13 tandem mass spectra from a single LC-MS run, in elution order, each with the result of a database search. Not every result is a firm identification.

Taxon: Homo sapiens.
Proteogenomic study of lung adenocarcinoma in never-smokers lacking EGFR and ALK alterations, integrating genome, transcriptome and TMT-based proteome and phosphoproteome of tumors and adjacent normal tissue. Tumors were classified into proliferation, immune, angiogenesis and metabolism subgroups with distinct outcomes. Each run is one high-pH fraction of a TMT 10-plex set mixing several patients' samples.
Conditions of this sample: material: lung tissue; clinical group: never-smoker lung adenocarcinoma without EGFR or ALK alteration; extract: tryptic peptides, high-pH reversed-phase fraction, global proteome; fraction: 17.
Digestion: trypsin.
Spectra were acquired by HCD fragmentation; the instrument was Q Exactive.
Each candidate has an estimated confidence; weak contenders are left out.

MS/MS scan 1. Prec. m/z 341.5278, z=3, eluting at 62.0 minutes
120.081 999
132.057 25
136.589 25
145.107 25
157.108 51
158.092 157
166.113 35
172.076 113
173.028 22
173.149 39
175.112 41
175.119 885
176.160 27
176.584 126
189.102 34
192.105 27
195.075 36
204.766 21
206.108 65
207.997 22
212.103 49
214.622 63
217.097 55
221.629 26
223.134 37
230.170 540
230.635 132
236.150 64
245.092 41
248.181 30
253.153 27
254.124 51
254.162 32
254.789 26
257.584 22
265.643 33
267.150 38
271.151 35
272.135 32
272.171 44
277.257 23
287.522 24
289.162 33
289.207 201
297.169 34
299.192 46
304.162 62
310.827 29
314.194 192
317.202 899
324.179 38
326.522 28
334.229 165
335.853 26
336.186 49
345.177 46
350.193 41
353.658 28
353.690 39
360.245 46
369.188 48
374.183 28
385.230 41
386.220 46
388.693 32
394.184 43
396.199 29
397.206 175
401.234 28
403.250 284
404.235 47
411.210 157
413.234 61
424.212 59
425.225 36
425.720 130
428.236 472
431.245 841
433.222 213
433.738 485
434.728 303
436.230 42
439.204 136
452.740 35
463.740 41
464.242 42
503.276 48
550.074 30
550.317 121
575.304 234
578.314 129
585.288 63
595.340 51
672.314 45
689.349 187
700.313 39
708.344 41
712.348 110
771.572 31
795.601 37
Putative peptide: [TMT6plex]-SNFRGGR (confidence 55%)
Peak labels:
175.119 → y1
289.162 → y3
223.134 → y4++
353.690 → y6++
317.202 → b1
431.245 → b2
578.314 → b3
157.108 → y1-H2O
158.092 → y1-NH3
271.151 → y3-H2O
272.135 → y3-NH3
428.236 → y4-NH3
214.622 → y4-NH3++
575.304 → y5-NH3
689.349 → y6-NH3
345.177 → y6-NH3++
413.234 → b2-H2O
289.207 → a1
403.250 → a2
550.317 → a3
335.853 → precursor-NH3+++
120.081 → immonium F
230.170 → cleaved tag

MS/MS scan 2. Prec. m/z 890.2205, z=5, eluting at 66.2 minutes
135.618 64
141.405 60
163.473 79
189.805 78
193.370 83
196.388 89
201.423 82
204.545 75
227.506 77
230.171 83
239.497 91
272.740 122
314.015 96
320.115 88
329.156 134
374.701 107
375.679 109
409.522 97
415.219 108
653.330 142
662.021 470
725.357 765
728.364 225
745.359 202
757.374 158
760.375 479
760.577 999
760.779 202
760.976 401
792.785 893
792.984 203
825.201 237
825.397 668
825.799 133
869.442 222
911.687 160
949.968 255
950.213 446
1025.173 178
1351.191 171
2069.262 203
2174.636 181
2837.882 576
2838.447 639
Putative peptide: no peptide assigned

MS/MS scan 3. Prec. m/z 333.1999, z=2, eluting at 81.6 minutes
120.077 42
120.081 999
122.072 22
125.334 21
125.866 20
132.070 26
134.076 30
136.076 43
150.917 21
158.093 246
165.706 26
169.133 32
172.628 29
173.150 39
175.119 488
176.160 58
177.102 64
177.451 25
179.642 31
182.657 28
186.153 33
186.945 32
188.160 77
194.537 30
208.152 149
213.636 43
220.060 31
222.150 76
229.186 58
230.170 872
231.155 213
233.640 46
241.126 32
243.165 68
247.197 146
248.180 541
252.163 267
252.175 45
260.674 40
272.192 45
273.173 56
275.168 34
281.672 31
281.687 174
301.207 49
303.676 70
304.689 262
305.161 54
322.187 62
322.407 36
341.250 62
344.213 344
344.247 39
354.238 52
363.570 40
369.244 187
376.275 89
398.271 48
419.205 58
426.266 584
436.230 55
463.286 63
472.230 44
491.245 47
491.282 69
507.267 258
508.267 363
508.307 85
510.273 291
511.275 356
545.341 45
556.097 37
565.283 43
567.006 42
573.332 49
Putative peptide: unassigned

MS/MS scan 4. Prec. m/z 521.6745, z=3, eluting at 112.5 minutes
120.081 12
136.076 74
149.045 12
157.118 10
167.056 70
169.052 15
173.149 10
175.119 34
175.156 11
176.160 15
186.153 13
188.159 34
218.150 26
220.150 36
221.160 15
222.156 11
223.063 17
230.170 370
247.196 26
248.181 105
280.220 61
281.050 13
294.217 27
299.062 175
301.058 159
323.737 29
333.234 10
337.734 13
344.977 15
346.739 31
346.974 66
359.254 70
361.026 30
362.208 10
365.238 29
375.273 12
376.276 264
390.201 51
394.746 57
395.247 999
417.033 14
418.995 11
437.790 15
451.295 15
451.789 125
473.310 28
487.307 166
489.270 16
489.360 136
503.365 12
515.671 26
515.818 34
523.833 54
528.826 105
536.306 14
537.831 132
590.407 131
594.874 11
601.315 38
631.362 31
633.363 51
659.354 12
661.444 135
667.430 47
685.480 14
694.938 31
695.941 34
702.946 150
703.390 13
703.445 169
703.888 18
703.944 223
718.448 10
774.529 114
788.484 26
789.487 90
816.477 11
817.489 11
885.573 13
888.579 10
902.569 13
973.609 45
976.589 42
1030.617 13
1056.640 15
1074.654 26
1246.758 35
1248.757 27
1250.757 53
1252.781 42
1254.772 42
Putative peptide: [TMT6plex]-K[TMT6plex]SDIATIK[TMT6plex] (confidence 99%)
Peak labels:
376.276 → y1
489.360 → y2
590.407 → y3
661.444 → y4
774.529 → y5
976.589 → y7
294.217 → b1++
337.734 → b2++
789.487 → b3
395.247 → b3++
902.569 → b4
451.789 → b4++
973.609 → b5
487.307 → b5++
1074.654 → b6
537.831 → b6++
1056.640 → b6-H2O
528.826 → b6-H2O++
515.671 → precursor-H2O+++
230.170 → cleaved tag

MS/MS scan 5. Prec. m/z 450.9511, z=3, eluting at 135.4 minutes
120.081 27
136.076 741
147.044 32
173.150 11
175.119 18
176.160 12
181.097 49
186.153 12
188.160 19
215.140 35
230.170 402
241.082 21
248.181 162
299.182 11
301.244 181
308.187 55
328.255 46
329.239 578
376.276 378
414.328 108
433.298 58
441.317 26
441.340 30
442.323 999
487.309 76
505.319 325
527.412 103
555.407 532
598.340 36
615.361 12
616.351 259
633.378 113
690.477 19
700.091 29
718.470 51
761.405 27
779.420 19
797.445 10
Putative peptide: [TMT6plex]-VIIYQEK[TMT6plex] (confidence 99%)
Peak labels:
376.276 → y1
505.319 → y2
633.378 → y3
329.239 → b1
442.323 → b2
555.407 → b3
718.470 → b4
487.309 → y2-H2O
615.361 → y3-H2O
616.351 → y3-NH3
308.187 → y3-H2O++
779.420 → y4-NH3
301.244 → a1
414.328 → a2
527.412 → a3
690.477 → a4
136.076 → immonium Y
230.170 → cleaved tag

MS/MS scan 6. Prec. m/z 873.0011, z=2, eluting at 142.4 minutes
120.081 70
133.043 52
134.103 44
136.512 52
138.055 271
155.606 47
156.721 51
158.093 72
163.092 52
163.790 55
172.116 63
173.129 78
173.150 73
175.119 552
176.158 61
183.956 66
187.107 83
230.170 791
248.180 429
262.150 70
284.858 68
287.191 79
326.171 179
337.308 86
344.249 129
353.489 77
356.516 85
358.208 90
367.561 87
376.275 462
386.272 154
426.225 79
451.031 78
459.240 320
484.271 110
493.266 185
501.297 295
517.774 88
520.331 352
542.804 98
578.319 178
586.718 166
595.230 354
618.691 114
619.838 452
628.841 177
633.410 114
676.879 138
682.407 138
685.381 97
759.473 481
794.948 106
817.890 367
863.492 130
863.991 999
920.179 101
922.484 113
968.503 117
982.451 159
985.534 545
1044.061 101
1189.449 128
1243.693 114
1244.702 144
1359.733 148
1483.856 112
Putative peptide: no reliable match

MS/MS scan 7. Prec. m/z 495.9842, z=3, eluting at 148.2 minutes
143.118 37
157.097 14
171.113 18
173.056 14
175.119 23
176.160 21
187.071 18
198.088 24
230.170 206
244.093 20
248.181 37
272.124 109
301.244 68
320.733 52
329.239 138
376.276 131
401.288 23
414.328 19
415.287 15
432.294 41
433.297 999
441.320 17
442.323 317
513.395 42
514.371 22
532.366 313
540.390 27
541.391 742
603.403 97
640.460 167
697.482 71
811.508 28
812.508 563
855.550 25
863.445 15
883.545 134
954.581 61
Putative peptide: [TMT6plex]-VLVVGDAAVGK[TMT6plex] (confidence 99%)
Peak labels:
376.276 → y1
433.297 → y2
532.366 → y3
603.403 → y4
329.239 → b1
442.323 → b2
541.391 → b3
640.460 → b4
697.482 → b5
812.508 → b6
883.545 → b7
954.581 → b8
415.287 → y2-H2O
301.244 → a1
414.328 → a2
513.395 → a3
855.550 → a7
143.118 → AV-CO internal
157.097 → VG internal
171.113 → AV internal
173.056 → GD internal
187.071 → DA internal
244.093 → GDA internal
272.124 → VGD internal
230.170 → cleaved tag

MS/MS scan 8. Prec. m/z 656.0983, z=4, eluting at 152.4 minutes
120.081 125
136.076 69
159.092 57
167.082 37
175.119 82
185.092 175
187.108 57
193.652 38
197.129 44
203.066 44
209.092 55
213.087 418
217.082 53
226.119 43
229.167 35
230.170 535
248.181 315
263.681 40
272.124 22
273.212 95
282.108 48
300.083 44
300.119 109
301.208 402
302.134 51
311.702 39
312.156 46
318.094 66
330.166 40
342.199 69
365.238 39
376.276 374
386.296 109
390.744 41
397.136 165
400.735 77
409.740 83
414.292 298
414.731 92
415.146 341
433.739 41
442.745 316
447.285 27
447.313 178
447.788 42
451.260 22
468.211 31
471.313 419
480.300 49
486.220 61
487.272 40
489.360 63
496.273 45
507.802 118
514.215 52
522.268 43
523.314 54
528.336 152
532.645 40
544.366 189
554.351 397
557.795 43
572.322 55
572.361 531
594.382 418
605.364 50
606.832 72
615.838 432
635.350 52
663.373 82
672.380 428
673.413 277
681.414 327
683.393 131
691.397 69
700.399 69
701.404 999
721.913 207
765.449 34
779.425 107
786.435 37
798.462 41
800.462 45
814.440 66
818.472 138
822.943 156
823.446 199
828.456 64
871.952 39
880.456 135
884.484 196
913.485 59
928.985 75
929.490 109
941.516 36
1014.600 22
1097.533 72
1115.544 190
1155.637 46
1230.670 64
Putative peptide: [TMT6plex]-AIGTEPDSDVLSEIM[Oxidation]HSFAK[TMT6plex] (confidence 90%)
Peak labels:
376.276 → y1
447.313 → y2
594.382 → y3
681.414 → y4
818.472 → y5
409.740 → y5++
301.208 → b1
414.292 → b2
471.313 → b3
572.361 → b4
701.404 → b5
798.462 → b6
913.485 → b7
1115.544 → b9
800.462 → y5-H2O
400.735 → y5-H2O++
1014.600 → y7-CH4SO
1230.670 → y9-CH4SO
554.351 → b4-H2O
683.393 → b5-H2O
1097.533 → b9-H2O
273.212 → a1
386.296 → a2
544.366 → a4
673.413 → a5
185.092 → PD-CO internal
203.066 → DS internal
213.087 → PD internal
217.082 → SE internal
282.108 → PDS-H2O internal
300.083 → DSD-H2O internal
300.119 → PDS internal
302.134 → SDV internal
312.156 → LSE-H2O internal
318.094 → DSD internal
330.166 → LSE internal
415.146 → PDSD internal
514.215 → PDSDV internal
120.081 → immonium F
230.170 → cleaved tag

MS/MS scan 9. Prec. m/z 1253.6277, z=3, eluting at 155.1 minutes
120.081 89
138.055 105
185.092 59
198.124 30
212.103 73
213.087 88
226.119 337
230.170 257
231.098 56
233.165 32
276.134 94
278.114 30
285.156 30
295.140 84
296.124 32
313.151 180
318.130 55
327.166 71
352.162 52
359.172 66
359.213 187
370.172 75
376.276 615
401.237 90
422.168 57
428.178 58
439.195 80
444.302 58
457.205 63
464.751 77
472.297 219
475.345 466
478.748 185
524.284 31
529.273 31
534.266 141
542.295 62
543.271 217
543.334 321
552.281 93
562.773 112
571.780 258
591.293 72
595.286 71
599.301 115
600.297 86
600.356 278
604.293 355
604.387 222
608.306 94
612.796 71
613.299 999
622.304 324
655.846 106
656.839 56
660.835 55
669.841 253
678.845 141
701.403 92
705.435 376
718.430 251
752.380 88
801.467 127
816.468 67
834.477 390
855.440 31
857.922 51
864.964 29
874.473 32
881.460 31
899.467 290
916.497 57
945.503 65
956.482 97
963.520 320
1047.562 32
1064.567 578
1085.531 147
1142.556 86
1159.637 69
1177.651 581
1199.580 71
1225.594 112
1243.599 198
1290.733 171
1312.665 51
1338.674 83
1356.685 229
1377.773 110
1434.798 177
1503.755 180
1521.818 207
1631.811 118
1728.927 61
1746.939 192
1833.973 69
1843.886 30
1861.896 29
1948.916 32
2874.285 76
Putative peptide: [TMT6plex]-ELAGTM[Oxidation]DGEGTLFQTESPQSGSILTEETEVK[TMT6plex] (confidence 99%)
Peak labels:
376.276 → y1
475.345 → y2
604.387 → y3
705.435 → y4
834.477 → y5
963.520 → y6
1064.567 → y7
1177.651 → y8
1290.733 → y9
1377.773 → y10
1434.798 → y11
1521.818 → y12
1746.939 → y14
1833.973 → y15
359.213 → b1
472.297 → b2
543.334 → b3
600.356 → b4
701.403 → b5
816.468 → y5-H2O
945.503 → y6-H2O
1159.637 → y8-H2O
1728.927 → y14-H2O
864.964 → y14-H2O++
899.467 → b7-CH4SO
1085.531 → b9-CH4SO
1142.556 → b10-CH4SO
1243.599 → b11-CH4SO
1356.685 → b12-CH4SO
1503.755 → b13-CH4SO
1631.811 → b14-CH4SO
1861.896 → b16-CH4SO
444.302 → a2
185.092 → SP internal
198.124 → PQ-CO internal
213.087 → TE-H2O internal
226.119 → PQ internal
231.098 → TE internal
276.134 → FQ internal
295.140 → SPQ-H2O internal
313.151 → SPQ internal
318.130 → TES internal
370.172 → PQSG internal
457.205 → PQSGS internal
120.081 → immonium F
230.170 → cleaved tag

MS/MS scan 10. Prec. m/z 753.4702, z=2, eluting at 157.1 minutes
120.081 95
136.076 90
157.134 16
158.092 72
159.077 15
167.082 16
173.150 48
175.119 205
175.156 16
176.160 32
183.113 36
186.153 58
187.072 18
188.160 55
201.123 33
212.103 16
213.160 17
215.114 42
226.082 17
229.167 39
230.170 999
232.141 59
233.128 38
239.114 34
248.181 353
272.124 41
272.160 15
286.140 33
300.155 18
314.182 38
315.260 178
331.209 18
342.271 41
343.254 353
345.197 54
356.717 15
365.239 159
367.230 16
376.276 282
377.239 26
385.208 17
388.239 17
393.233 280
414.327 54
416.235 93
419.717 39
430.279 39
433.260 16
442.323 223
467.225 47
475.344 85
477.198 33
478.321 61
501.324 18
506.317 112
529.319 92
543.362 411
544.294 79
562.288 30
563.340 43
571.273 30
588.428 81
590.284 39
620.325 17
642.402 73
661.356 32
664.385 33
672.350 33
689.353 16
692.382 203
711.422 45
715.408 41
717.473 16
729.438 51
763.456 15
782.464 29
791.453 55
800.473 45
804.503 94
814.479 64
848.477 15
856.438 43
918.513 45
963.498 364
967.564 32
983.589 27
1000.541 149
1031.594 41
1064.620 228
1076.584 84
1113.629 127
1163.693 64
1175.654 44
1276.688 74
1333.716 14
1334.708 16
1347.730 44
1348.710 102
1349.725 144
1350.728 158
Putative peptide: [TMT6plex]-IVPYSELVK[TMT6plex] (confidence 99%)
Peak labels:
376.276 → y1
475.344 → y2
588.428 → y3
717.473 → y4
804.503 → y5
967.564 → y6
1064.620 → y7
1163.693 → y8
343.254 → b1
442.323 → b2
918.513 → b6
1031.594 → b7
315.260 → a1
414.327 → a2
477.198 → PYSE internal
590.284 → PYSEL internal
689.353 → PYSELV internal
136.076 → immonium Y
230.170 → cleaved tag

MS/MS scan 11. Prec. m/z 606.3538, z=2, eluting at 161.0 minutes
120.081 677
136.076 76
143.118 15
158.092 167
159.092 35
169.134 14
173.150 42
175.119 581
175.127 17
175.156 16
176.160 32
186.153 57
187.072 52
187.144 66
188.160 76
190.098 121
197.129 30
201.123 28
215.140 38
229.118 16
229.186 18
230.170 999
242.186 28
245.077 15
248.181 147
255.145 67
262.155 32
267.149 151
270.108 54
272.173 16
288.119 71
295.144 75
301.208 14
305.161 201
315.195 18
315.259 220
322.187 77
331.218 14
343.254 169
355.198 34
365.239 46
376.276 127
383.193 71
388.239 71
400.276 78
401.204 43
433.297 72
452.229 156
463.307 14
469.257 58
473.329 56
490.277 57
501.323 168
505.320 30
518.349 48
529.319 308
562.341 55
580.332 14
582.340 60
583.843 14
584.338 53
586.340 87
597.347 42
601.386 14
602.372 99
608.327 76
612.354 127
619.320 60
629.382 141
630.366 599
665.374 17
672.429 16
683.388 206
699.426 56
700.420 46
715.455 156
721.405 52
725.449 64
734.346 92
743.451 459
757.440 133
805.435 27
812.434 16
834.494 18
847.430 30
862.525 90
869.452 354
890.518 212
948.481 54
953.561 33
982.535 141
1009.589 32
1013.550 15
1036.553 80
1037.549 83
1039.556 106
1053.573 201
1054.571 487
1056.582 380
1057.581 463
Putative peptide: [TMT6plex]-IGETIFFR (confidence 99%)
Peak labels:
175.119 → y1
322.187 → y2
469.257 → y3
582.340 → y4
683.388 → y5
812.434 → y6
869.452 → y7
343.254 → b1
400.276 → b2
529.319 → b3
630.366 → b4
743.451 → b5
890.518 → b6
158.092 → y1-NH3
305.161 → y2-NH3
452.229 → y3-NH3
665.374 → y5-H2O
612.354 → b4-H2O
315.259 → a1
501.323 → a3
602.372 → a4
715.455 → a5
862.525 → a6
597.347 → precursor-H2O++
187.072 → GE internal
187.144 → TI-CO internal
197.129 → TI-H2O internal
215.140 → TI internal
267.149 → FF-CO internal
270.108 → GET-H2O internal
288.119 → GET internal
295.144 → FF internal
401.204 → GETI internal
120.081 → immonium F
230.170 → cleaved tag

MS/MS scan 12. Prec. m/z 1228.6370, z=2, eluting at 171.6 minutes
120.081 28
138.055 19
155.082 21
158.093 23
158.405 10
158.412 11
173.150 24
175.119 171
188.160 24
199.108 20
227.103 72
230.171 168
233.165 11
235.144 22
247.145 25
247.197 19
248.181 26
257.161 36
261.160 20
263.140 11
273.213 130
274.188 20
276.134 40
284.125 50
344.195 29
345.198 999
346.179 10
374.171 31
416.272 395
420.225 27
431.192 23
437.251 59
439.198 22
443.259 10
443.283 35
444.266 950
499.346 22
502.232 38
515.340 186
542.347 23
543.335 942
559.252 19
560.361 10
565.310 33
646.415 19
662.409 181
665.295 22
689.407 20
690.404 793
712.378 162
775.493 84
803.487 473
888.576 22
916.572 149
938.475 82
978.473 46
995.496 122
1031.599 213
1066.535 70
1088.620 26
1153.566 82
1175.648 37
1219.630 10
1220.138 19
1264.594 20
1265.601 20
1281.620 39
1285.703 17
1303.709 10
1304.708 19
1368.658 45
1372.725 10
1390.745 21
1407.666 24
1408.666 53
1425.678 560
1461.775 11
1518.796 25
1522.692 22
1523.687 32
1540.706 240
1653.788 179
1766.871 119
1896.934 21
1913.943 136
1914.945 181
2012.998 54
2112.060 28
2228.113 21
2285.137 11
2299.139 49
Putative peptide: [TMT6plex]-DVVFLIDGSQSAGPEFQYVR (confidence 99%)
Peak labels:
175.119 → y1
274.188 → y2
437.251 → y3
565.310 → y4
712.378 → y5
938.475 → y7
995.496 → y8
1066.535 → y9
1153.566 → y10
1281.620 → y11
1368.658 → y12
1425.678 → y13
1540.706 → y14
1653.788 → y15
1766.871 → y16
1913.943 → y17
2012.998 → y18
345.198 → b1
444.266 → b2
543.335 → b3
690.404 → b4
803.487 → b5
916.572 → b6
1031.599 → b7
1088.620 → b8
1175.648 → b9
1303.709 → b10
1390.745 → b11
1461.775 → b12
1518.796 → b13
158.093 → y1-NH3
257.161 → y2-NH3
420.225 → y3-NH3
978.473 → y8-NH3
1264.594 → y11-NH3
1407.666 → y13-H2O
1522.692 → y14-H2O
1523.687 → y14-NH3
1285.703 → b10-H2O
1372.725 → b11-H2O
416.272 → a2
515.340 → a3
662.409 → a4
775.493 → a5
888.576 → a6
1219.630 → precursor-H2O++
155.082 → GP internal
199.108 → PE-CO internal
227.103 → PE internal
233.165 → FL-CO internal
235.144 → YV-CO internal
247.145 → VF internal
261.160 → FL internal
263.140 → YV internal
276.134 → FQ internal
284.125 → GPE internal
374.171 → PEF internal
431.192 → GPEF internal
439.198 → FQY internal
502.232 → PEFQ internal
665.295 → PEFQY internal
120.081 → immonium F
230.171 → cleaved tag
1220.138 → precursor-H2O++ isotope
1265.601 → y11-NH3 isotope
1914.945 → y17 isotope

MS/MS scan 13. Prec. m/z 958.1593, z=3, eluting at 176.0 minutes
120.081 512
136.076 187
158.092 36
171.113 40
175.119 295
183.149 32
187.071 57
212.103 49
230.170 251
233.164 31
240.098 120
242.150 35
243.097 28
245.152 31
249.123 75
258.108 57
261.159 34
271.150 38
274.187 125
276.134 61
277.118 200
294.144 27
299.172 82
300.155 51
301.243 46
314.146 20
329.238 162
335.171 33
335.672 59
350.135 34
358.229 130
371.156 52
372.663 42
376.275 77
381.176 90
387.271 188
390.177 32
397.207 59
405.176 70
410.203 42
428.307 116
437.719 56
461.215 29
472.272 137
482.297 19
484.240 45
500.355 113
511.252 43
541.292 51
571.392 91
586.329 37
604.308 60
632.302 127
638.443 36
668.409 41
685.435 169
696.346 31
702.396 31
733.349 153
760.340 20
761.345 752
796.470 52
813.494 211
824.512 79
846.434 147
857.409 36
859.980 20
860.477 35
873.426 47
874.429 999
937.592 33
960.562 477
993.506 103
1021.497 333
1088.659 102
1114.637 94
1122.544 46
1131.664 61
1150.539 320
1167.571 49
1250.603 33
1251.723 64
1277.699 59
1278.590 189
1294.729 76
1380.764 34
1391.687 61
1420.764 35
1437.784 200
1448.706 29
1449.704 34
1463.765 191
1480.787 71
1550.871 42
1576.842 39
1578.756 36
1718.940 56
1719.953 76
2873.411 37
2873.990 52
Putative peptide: none found